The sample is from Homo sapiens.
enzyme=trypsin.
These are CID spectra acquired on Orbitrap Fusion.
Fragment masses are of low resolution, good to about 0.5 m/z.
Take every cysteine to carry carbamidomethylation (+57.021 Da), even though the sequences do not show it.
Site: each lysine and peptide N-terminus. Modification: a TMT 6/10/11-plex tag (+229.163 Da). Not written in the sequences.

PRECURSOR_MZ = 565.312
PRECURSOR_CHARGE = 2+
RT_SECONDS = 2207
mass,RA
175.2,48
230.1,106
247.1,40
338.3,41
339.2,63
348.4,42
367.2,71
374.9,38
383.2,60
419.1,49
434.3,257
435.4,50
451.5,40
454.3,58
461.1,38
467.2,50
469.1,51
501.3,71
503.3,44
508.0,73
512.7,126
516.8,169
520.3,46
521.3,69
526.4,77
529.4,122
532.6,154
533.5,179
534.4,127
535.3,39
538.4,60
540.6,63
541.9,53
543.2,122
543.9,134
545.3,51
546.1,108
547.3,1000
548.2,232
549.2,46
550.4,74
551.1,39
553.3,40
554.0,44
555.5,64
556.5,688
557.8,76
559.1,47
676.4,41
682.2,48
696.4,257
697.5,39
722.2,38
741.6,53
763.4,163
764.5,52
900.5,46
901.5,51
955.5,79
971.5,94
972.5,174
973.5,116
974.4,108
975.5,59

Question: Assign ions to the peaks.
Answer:
175.2 y1 +R
434.3 y4 +SAT
676.4 y6 +LE
763.4 y7 +S
367.2 b1 +H
454.3 b2 +S
696.4 b4 +LE
955.5 b7 +SAT
545.3 y5-H2O
546.1 y5-NH3
339.2 a1
556.5 precursor-H2O++
435.4 y4 iso1
697.5 b4 iso1
764.5 y7 iso1

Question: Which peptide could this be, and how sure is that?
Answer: HSLESATR
Confidence in the match: 0.90
Alternative assignments: none

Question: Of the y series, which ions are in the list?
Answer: y1, y4, y6 and y7.

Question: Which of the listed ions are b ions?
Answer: b1, b2, b4 and b7.